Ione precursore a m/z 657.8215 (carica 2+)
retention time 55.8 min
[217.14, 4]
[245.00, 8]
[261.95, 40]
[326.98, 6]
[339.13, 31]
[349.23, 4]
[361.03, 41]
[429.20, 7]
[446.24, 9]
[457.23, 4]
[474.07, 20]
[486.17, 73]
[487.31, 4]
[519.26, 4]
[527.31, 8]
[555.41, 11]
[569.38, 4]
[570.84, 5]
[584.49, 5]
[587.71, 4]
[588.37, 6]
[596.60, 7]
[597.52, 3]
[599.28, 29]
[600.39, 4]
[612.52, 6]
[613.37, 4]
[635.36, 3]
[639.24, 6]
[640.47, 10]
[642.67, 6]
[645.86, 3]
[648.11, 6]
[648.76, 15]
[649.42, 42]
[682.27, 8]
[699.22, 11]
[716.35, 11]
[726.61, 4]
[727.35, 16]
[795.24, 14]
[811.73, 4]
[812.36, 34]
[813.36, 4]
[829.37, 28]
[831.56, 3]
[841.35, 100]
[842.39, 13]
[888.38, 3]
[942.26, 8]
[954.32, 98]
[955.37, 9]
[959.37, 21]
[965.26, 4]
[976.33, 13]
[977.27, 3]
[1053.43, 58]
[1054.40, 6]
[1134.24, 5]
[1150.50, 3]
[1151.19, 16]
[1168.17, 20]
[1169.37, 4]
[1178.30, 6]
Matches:
1. QQQTTEIHSDK (0.90)
Formula: C53H87N17O22
Error: +5.5 ppm
Explained intensity: 34%
Cleavages seen: 3 of 10
Source protein: Tubulin polyglutamylase TTLL5 (TTLL5, Q6EMB2)
Residues: 855-865
Protein's organism: Homo sapiens
Observed mass: 1313.628 Da
Stretches of unproven order: Q1-E6, I7-H8, D10-K11
Peaks accounted for:
245.00,y2-NH3+
261.95,y2+
349.23,y3+
486.17,y4+ or b4+
599.28,y5+
600.39,y5+ iso1
648.76,precursor-H2O++
699.22,b6-NH3+
716.35,b6+
812.36,b7-NH3+ or y7-NH3+
829.37,y7+ or b7+
1053.43,b9+
1054.40,b9+ iso1
1150.50,b10-H2O+

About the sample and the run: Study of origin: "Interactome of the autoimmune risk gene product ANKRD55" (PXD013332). Sample origin: Homo sapiens. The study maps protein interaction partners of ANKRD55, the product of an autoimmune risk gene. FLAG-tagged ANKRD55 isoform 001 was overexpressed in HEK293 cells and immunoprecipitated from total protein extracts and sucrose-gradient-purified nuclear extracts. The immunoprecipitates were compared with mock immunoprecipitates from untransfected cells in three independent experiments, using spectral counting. Conditions of this sample: strain: HEK293; material: cells; genotype: overexpression of FLAG-ANKRD55 isoform 001; extract: total protein extract, FLAG immunoprecipitate; method: nanoLC-MS/MS, LTQ Orbitrap XL, DDA CID. Protein digestion was performed with trypsin. The peptide ions were fragmented by CID. The fragment scans are low resolution (about ±0.5 m/z).